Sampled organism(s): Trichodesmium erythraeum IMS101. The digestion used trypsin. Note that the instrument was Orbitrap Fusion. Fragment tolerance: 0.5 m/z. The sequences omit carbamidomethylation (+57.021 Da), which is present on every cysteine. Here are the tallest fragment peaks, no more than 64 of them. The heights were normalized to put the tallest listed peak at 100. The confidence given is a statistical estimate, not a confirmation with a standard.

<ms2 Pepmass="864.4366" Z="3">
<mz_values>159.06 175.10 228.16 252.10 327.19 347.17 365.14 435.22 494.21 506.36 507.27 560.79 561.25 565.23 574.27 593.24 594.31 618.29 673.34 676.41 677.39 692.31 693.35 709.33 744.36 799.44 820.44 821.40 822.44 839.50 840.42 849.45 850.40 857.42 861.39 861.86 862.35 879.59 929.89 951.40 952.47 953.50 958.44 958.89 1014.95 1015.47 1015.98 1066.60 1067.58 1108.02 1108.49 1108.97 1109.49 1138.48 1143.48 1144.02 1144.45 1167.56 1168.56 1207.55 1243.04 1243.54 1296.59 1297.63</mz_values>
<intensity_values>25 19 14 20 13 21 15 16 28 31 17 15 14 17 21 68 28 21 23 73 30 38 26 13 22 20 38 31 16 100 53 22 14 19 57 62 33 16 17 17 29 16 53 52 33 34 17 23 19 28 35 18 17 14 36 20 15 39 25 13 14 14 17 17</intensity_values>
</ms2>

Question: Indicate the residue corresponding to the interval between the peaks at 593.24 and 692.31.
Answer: The gap comes to 99.07. The residue that fits is valine (V), residue mass 99.07.

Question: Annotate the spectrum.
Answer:
- 175.10: y1 +R
- 435.22: y3 +FL
- 506.36: y4 +A
- 676.41: y6 +GL
- 839.50: y7 +Y
- 952.47: y8 +L
- 1066.60: y9 +N
- 1167.56: y10 +T
- 1296.59: y11 +E
- 252.10: b2 +HN
- 365.14: b3 +L
- 494.21: b4 +E
- 593.24: b5 +V
- 692.31: b6 +V
- 951.40: b8 +QM
- 958.44: b17++
- 1143.48: b21-H2O++
- 347.17: b3-H2O or b6++
- 820.44: b7 or b15++
- 594.31: b5 isotope
- 677.39: y6 isotope
- 840.42: y7 isotope
- 953.50: y8 isotope
- 1067.58: y9 isotope
- 1168.56: y10 isotope
- 1297.63: y11 isotope

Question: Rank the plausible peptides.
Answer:
1. HNLEVVQMGEGTETNLYGLAFLR - 0.99

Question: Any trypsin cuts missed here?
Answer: There are none.

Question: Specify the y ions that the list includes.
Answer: y1, y3, y4, y6, y7, y8, y9, y10 and y11.

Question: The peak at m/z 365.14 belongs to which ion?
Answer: What appears at m/z 365.14 is b3, namely the first 3 residues (HNL), charge 1+.